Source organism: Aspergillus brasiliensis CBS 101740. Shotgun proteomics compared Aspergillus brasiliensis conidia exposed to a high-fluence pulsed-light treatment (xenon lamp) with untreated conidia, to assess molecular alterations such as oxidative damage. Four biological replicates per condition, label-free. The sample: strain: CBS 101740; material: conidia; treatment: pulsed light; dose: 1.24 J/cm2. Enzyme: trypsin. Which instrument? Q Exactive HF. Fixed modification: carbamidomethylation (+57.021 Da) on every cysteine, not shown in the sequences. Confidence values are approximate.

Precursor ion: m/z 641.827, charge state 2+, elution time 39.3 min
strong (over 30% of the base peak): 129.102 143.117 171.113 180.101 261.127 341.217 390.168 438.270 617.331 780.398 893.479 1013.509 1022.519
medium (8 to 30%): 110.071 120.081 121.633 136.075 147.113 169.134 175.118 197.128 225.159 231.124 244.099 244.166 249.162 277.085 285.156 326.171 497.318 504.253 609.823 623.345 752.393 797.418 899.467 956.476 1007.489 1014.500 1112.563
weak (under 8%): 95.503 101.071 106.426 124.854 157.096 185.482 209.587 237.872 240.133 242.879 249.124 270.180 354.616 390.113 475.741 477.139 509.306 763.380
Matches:
- LM(ox)ELYLSQNR | 0.99
Calculated mass: 1281.6387 Da
Explained intensity: 35%
Protein: Nephrocystin 3-like N-terminal domain-containing protein (ASPBRDRAFT_211648, A0A1L9U3L0)
Protein positions: 1132-1141
Observed mass: 1281.639 Da
Peak labels: 101.071 = immonium Q; 136.075 = immonium Y; 175.118 = y(1)+; 197.128 = b(2)-CH4SO+; 261.127 = b(2)+; 326.171 = b(3)-CH4SO+; 390.168 = b(3)+; 504.253 = y(4)+; 609.823 = prec-CH4SO++; 617.331 = y(5)+; 763.380 = y(6)-NH3+; 780.398 = y(6)+; 893.479 = y(7)+; 1022.519 = y(8)+
Looks chimeric with: GLVGGFENAPPPK (2+), giving 147.113 = y(1)+; 171.113 = b(2)+; 244.166 = y(2)+; 270.180 = b(3)+; 341.217 = y(3)+; 438.270 = y(4)+; 509.306 = y(5)+; 623.345 = y(6)+; 752.393 = y(7)+; 956.476 = y(9)+; 1112.563 = y(11)+